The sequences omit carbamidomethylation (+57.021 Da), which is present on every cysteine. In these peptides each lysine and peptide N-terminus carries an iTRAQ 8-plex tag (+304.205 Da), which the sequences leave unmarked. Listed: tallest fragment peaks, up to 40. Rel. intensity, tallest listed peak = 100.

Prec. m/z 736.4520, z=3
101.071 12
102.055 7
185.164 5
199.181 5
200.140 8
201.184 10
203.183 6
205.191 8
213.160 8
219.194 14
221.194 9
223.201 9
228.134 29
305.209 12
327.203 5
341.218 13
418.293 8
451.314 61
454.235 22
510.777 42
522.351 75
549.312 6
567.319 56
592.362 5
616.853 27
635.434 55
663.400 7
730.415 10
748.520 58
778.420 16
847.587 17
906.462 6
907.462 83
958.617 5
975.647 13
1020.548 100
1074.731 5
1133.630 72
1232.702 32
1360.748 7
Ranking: {"SLSADEILVQVLLAK": "almost certain"}
Mass error: -2.5 ppm; Explained intensity: 75%; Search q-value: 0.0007; Measured neutral mass: 2206.334 Da; Order taken from the database: S1-S3
Ion assignments: [(101.07, "Imm-Q"), (102.06, "Imm-E"), (185.16, "int LV-28"), (200.14, "int VQ-28"), (213.16, "int LV"), (228.13, "int VQ"), (305.21, "intact tag"), (327.20, "int VQV"), (341.22, "int LVQ"), (451.31, "y1"), (522.35, "y2"), (592.36, "b3"), (635.43, "y3"), (663.40, "b4"), (748.52, "y4"), (778.42, "b5"), (847.59, "y5"), (907.46, "b6"), (958.62, "y6-17"), (975.65, "y6"), (1020.55, "b7"), (1074.73, "y7"), (1133.63, "b8"), (1232.70, "b9"), (1360.75, "b10")]

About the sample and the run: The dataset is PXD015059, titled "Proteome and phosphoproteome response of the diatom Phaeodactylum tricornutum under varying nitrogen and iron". Origin (species): Phaeodactylum tricornutum. Conditions of this sample: material: cells. Digestion: trypsin. For these measurements the instrument was LTQ Orbitrap Velos.